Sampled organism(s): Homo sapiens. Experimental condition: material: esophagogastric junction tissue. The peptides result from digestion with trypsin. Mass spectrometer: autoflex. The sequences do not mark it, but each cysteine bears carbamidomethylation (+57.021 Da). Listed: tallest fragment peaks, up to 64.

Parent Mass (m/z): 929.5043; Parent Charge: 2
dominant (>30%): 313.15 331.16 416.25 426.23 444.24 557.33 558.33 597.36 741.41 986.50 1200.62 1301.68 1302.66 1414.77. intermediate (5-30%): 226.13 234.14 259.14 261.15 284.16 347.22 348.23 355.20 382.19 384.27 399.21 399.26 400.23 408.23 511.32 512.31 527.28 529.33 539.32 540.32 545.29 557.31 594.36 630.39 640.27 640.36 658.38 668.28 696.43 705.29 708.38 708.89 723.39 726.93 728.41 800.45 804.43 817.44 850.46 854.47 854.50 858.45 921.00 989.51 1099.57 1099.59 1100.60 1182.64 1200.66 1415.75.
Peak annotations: 234.14 y2; 347.22 y3; 597.36 y5; 728.41 y6; 986.50 y8; 1099.59 y9; 1200.62 y10; 1301.68 y11; 1414.77 y12; 850.46 y15^2; 331.16 b4; 444.24 b5; 557.33 b6; 658.38 b7; 1182.64 y10-H2O; 313.15 b4-H2O; 426.23 b5-H2O; 539.32 b6-H2O; 640.36 b7-H2O; 741.41 b8-H2O; 854.50 b9-H2O; 416.25 a5; 529.33 a6; 921.00 prec-NH3^2; 382.19 internal MHL
Putative IDs:
* SATALLTTIEEMHLLSK (confidence 99%)
Modifications: none
Formula: C81H140N20O27S
Calculated mass: 1856.9918 Da
Explained intensity: 61%
Bonds covered: 11 of 16
Protein: Conserved oligomeric Golgi complex subunit 6 (COG6, Q9Y2V7)
Protein positions: 395-411
Termini: one end was not made by the enzyme